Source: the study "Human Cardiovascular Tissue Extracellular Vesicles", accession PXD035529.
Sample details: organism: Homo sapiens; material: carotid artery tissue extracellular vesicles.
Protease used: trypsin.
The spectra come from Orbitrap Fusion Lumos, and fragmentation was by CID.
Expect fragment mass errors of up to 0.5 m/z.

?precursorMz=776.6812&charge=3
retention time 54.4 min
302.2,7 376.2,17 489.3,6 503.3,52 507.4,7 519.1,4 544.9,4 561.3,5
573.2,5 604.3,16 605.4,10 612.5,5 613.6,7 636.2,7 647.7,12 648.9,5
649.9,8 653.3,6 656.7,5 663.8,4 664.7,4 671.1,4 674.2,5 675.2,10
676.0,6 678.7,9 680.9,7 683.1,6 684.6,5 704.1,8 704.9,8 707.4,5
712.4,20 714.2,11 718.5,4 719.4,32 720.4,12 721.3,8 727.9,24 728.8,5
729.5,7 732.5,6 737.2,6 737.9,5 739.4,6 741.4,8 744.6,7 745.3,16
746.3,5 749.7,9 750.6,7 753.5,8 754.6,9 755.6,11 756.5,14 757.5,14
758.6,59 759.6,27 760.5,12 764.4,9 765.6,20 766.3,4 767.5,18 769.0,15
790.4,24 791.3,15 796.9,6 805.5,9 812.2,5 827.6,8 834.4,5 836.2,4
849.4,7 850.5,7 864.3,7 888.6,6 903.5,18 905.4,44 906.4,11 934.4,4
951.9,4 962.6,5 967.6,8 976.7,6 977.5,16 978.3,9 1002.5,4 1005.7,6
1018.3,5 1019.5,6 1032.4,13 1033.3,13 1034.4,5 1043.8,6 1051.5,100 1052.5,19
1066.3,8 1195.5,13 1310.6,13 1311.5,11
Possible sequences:
1. VW(+15.99)TSGQVEEYDLDADDINSR (0.70)
Fragment assignments: b2 302.2, y3 376.2, y4 489.3, y5 604.3, b6 675.2, b12 2+ 712.4, y6 719.4, y6 isotope 720.4, b7-H2O 756.5, y13-H2O 2+ 769.0, y7 790.4, y7 isotope 791.3, b14 2+ 805.5, y14 2+ 827.6, b8 903.5, y8 905.4, y8 isotope 906.4, b9 1032.4, b10 1195.5, b11 1310.6, b11 isotope 1311.5